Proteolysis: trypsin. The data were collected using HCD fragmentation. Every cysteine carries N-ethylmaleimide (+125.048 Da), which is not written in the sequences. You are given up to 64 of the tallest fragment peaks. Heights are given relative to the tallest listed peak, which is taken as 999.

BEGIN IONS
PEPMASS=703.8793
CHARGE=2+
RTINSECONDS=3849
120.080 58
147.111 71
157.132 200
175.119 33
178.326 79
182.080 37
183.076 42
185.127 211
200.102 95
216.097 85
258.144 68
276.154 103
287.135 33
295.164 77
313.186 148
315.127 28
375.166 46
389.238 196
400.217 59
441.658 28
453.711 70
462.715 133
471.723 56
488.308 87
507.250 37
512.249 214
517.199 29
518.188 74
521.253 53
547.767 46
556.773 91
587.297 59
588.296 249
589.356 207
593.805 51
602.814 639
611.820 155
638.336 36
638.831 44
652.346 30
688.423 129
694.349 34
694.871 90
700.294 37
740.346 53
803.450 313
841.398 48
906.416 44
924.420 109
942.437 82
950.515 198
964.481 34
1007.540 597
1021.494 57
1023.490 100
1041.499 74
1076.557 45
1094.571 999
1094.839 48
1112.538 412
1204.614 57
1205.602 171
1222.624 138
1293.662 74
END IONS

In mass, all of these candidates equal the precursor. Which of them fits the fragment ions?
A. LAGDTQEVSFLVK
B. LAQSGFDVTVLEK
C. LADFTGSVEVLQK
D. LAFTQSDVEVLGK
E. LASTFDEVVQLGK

B (LAQSGFDVTVLEK).

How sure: 99%
Explained peaks:
- imm F, 120.080
- y1, 147.111
- a2, 157.132
- b2, 185.127
- internal-AQ, 200.102
- internal-QS, 216.097
- y2-H2O, 258.144
- y2, 276.154
- internal-AQS, 287.135
- b3, 313.186
- y3, 389.238
- b4, 400.217
- y4, 488.308
- y5, 589.356
- y11-H2O^2+, 602.814
- y11^2+, 611.820
- y12-H2O^2+, 638.336
- y12-NH3^2+, 638.831
- y6, 688.423
- precursor-H2O^2+, 694.871
- y7, 803.450
- y8, 950.515
- y9, 1007.540
- y10-H2O, 1076.557
- y10, 1094.571
- y11-H2O, 1204.614
- y11-NH3, 1205.602
- y11, 1222.624
- y12, 1293.662